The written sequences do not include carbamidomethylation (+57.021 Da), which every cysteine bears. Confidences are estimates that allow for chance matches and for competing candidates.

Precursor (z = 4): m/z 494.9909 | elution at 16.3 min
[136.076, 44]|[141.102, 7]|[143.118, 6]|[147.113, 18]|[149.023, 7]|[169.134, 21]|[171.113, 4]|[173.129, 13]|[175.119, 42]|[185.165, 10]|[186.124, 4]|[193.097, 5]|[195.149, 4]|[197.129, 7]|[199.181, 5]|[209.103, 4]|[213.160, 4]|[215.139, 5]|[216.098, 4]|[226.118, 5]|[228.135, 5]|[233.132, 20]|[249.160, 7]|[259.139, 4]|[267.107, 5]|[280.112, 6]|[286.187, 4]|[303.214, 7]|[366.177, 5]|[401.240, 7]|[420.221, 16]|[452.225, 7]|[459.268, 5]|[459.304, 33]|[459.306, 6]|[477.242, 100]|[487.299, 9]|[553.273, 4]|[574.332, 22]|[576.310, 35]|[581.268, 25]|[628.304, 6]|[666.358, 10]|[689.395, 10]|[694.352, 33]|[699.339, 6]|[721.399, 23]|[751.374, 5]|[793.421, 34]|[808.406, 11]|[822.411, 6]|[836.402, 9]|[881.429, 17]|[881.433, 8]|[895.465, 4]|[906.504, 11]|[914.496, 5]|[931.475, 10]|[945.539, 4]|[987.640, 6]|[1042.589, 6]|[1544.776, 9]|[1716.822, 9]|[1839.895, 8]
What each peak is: 175.12 is y1, 303.21 is y2, 459.30 is y4, 574.33 is y5, 721.40 is y6, 881.43 is y7, 1544.78 is y13, 1716.82 is y15, 366.18 is b10^3, 286.19 is y2-NH3, 197.13 is b2-CH4SO, 895.47 is b9-CH4SO, 233.13 is a2
Candidate: M[Oxidation]LGN[Deamidated]GRLEAHCFDGVKR
Est. probability: 0.50
Other candidates: MLGN[Deamidated]GRLEAH[Oxidation]CFDGVKR (confidence 0.40)
Localization is not certain.
Source protein: Eukaryotic translation initiation factor 4C (PF3D7_1143400, Q8IHT2)
Species: Plasmodium falciparum

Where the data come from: Sample: Plasmodium falciparum 3D7. Experimental condition: strain: 3D7; genotype: PfMed31 HA-tagged; treatment: bait: PfMed31-HA. Peptides were produced with trypsin as the protease. Which instrument? Q Exactive.